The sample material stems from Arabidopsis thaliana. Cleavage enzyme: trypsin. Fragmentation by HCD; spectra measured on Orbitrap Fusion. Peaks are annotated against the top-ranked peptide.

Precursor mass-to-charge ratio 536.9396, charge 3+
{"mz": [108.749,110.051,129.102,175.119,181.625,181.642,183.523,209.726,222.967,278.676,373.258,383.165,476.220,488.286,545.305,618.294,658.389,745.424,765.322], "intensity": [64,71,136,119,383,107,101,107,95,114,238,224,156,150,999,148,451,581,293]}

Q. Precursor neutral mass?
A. Evaluating 3 × (m/z − 1.00728) gives 1607.797 Da.

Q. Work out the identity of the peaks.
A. y(1) 175.12 | y(3) 373.26 | b(7)++ 383.17 | b(9)++ 476.22 | y(4) 488.29 | y(5) 545.31 | b(6) 618.29 | y(6) 658.39 | y(7) 745.42 | b(7) 765.32

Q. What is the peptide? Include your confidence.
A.
  DKGM[Oxidation]IGM[Oxidation]VSIGDVVR (99%)

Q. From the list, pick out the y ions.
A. y1, y3, y4, y5, y6 and y7.

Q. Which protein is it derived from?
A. CBS domain-containing protein CBSX3, mitochondrial (CBSX3, Q9LEV3), residues 171 to 185; number of other genes with the same peptide: 2.